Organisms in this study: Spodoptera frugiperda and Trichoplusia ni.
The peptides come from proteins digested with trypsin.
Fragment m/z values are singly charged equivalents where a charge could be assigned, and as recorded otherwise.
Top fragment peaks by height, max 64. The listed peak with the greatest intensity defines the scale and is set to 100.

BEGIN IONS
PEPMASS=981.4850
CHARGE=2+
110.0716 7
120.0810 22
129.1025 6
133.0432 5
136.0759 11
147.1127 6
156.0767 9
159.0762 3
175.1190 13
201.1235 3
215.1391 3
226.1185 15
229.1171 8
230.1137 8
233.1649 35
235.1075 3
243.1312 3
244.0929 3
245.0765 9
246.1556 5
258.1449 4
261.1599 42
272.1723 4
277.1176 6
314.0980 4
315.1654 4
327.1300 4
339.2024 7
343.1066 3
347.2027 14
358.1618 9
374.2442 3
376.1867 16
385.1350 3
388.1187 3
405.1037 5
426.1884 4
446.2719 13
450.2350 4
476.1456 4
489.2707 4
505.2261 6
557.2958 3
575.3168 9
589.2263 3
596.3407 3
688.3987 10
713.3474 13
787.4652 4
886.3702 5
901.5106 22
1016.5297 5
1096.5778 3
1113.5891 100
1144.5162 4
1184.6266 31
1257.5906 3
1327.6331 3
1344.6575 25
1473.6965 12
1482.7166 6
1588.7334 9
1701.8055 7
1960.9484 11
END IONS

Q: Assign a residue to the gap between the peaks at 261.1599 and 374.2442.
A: The residue mass of leucine or isoleucine (L/I) is 113.0841, which matches the gap of 113.0843.

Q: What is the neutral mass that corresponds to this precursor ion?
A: It comes to 1960.955 Da, via (m/z − 1.00728) × 2.

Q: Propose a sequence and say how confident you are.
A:
- IFLDEC[+57.0215]APDNVLEVTAR, probability 99%

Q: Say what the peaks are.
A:
120.0810,imm F
133.0432,imm C(cam)
175.1190,y(1)+
201.1235,internal VT
229.1171,internal LD
233.1649,a(2)+
245.0765,internal DE
246.1556,y(2)+
261.1599,b(2)+
327.1300,internal PDN
347.2027,y(3)+
358.1618,internal LDE
374.2442,b(3)+
376.1867,internal FLD
446.2719,y(4)+
476.1456,internal DEC[+57.0215]A
489.2707,b(4)+
505.2261,internal FLDE
557.2958,y(10)++
575.3168,y(5)+
688.3987,y(6)+
787.4652,y(7)+
901.5106,y(8)+
1016.5297,y(9)+
1113.5891,y(10)+
1184.6266,y(11)+
1327.6331,y(12)-NH3+
1344.6575,y(12)+
1473.6965,y(13)+
1588.7334,y(14)+
1701.8055,y(15)+

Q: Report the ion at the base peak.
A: The ion observed at m/z 1113.5891 is y(10)+. It represents the last 10 residues (PDNVLEVTAR), charge 1+.